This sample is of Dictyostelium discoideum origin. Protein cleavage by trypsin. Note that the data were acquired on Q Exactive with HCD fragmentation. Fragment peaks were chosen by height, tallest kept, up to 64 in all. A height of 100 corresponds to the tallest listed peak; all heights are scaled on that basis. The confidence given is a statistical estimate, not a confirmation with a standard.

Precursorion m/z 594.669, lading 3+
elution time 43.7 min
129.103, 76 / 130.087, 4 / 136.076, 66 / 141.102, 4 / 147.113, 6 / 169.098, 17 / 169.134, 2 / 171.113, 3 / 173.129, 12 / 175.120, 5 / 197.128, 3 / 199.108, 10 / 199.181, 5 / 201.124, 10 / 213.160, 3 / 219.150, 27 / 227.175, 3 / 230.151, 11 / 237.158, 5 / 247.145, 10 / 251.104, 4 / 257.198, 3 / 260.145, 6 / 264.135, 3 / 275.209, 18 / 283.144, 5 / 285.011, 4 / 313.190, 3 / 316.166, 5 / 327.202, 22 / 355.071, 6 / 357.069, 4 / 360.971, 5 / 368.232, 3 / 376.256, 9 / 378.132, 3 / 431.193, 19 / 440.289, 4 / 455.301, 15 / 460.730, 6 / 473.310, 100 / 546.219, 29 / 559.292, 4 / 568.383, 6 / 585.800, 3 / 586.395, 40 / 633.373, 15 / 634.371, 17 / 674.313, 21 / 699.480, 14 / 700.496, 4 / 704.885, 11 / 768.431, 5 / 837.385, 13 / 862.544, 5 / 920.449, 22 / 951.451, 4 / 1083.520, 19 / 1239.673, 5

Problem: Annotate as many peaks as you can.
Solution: 129.103 y1-H2O, 130.087 y1-NH3, 136.076 Imm-Y, 141.102 internal PA-CO, 147.113 y1, 169.098 internal PA, 171.113 internal PT-CO, 199.108 internal PT, 199.181 internal IL-CO, 219.150 a2, 227.175 internal IL, 230.151 internal TK, 237.158 y4^2, 247.145 b2, 257.198 y2-H2O, 275.209 y2, 316.166 internal PAF, 327.202 internal PTK, 376.256 y3, 378.132 internal FDD, 431.193 internal PAFD, 440.289 internal LPTK, 455.301 y4-H2O, 460.730 b8^2, 473.310 y4, 546.219 internal PAFDD, 568.383 y5-H2O, 586.395 y5, 699.480 y6, 768.431 y13^2, 862.544 y7, 920.449 b8, 1083.520 b9, 1239.673 y10

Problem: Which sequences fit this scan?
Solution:
1) FVKPAFDDYILPTKK	near certain, 99%

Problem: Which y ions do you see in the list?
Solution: y1, y2, y3, y4, y5, y6, y7, y10 and y13.

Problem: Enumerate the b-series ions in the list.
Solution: b2, b8 and b9.